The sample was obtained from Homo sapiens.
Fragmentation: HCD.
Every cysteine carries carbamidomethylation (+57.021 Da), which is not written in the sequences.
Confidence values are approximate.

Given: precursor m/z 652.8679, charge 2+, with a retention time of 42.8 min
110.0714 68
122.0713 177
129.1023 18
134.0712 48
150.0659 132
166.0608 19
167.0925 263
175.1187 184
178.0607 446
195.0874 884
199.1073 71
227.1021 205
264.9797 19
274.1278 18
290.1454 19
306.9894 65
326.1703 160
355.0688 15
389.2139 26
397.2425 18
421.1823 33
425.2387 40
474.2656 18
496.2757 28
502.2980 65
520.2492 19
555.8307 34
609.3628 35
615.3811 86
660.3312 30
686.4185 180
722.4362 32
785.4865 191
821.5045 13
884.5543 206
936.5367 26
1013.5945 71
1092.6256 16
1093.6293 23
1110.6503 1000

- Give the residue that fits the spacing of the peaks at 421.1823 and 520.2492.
  For a gap of 99.0669, the match is valine (V), with residue mass 99.0684.

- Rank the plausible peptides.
  GHPEVVALLVDR
How sure: near certain, 99%
Alternatives: nothing close

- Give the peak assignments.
  y10 1110.65
b2 195.09
a2 167.09
y8 884.55
internal-PE 227.10
y7 785.49
y1 175.12
y6 686.42
internal-PEV 326.17
y5 615.38
internal-PE-CO 199.11
y9 1013.59
imm(H) 110.07
y4 502.30
internal-PEVV 425.24
internal-PEVVAL 609.36
y10++ 555.83
b4 421.18
internal-PEVVA 496.28
y3 389.21
y10-NH3 1093.63
y2 290.15
b5 520.25
b3-H2O 274.13

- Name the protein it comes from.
  Putative ankyrin repeat domain-containing protein 26-like protein (ANKRD26P1, Q6NSI1), residues 94 to 105.